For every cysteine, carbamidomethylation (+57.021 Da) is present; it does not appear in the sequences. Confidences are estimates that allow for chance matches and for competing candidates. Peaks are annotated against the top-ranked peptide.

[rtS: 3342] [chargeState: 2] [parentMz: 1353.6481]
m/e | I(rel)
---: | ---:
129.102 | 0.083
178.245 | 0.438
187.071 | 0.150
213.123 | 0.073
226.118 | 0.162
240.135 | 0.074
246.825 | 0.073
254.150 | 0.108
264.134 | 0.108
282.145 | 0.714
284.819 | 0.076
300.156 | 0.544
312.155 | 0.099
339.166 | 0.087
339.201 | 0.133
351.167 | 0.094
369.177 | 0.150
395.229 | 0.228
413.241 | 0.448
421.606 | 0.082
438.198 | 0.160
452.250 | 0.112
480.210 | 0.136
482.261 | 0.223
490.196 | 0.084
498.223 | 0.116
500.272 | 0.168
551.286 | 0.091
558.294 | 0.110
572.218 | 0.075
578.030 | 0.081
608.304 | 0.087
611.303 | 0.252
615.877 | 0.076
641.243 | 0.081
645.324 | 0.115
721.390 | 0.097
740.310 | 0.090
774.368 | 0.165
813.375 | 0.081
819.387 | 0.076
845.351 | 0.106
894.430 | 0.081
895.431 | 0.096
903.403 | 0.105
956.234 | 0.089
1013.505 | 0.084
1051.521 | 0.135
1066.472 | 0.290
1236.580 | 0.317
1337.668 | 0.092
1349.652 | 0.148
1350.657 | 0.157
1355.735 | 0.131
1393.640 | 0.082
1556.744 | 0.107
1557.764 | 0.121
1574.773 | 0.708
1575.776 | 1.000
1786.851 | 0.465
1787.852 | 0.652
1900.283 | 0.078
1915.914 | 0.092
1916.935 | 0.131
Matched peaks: y3 +TFK (395.229) | y4 +Y (558.294) | y5 +S (645.324) | y6 +E (774.368) | y7 +E (903.403) | y8 +Y (1066.472) | y10 +GL (1236.580) | y11 +L (1349.652) | y13 +PQ (1574.773) | y15 +PD (1786.851) | b2 +[+42.0106]-GS (187.071) | b3 +L (300.156) | b4 +L (413.241) | b5 +S (500.272) | y1-18 (129.102) | b3-18 (282.145) | b5-18 (482.261) | b6-18 (611.303) | int. PQ (226.118) | int. PQL (339.201) | int. PDPQ (438.198) | int. PDPQL (551.286) | int. PDPQLG (608.304) | y11 M+1 (1350.657) | y13 M+1 (1575.776) | y15 M+1 (1787.852)
Match: [+42.0106]-GSLLSEYGAPDPQLGLYEESYTFK
Certainty: 90%
Alternatives: none found
Modified residues: acetylation on the N-terminus; Formula: C124H180N26O42; Calculated monoisotopic mass: 2705.2748 Da; Precursor mass error: +2.5 ppm; Share of listed intensity explained: 66%; Backbone bonds with an ion: 14 of 23; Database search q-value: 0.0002; Observed mass: 2705.282 Da

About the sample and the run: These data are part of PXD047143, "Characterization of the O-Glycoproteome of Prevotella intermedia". Derived from Prevotella intermedia ATCC 25611 = DSM 20706. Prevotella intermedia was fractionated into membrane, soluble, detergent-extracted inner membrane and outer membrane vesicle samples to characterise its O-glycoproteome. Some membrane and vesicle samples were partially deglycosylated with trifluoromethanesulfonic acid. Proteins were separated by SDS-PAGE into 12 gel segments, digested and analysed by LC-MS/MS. Experimental condition: strain: ATCC 25611. Proteolysis was carried out with trypsin. The mass spectrometer used for acquisition was Orbitrap Fusion Lumos.